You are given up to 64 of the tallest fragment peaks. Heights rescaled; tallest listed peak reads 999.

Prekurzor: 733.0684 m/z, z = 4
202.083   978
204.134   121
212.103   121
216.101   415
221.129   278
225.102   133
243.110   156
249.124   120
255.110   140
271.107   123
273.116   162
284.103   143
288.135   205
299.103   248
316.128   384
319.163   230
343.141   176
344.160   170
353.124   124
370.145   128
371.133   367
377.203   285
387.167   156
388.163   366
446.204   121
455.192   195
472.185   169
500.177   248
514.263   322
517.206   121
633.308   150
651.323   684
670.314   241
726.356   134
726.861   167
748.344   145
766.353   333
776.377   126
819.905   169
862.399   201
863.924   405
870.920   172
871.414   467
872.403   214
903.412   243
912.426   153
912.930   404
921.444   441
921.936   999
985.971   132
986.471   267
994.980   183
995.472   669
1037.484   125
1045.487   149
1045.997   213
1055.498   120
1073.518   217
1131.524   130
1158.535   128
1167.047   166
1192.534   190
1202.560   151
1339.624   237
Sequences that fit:
#1 SNWEAGNT(ph)FTCSVLHEGLHN(deam)HHTEK (moderate)
#2 SNWEAGNTFT(ph)CSVLHEGLHN(deam)HHTEK (very weak)
Measured neutral mass: 2928.244 Da
Fragment matches, assuming the first: b2 at 202.083; internal AGN at 243.110; y4-NH3 2+ at 249.124; internal WE-CO at 288.135; internal WE at 316.128; b3-NH3 at 371.133; y3 at 377.203; internal WEA at 387.167; b3 at 388.163; b4-NH3 at 500.177; y4 at 514.263; b4 at 517.206; y5-H2O at 633.308; y5 at 651.323; y11 2+ at 670.314; y12 2+ at 726.861; y6-H2O at 748.344; y6 at 766.353; y14 2+ at 819.905; y15-H2O 2+ at 862.399; y15 2+ at 871.414; y7 at 903.412; y16-H2O 2+ at 912.930; y16 2+ at 921.936; y17-H2O 2+ at 986.471; y17 2+ at 995.472; y9-H2O at 1055.498; y9 at 1073.518; y10 at 1202.560; y11 at 1339.624

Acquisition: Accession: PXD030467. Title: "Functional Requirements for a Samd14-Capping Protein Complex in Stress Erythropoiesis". Recorded on Q Exactive.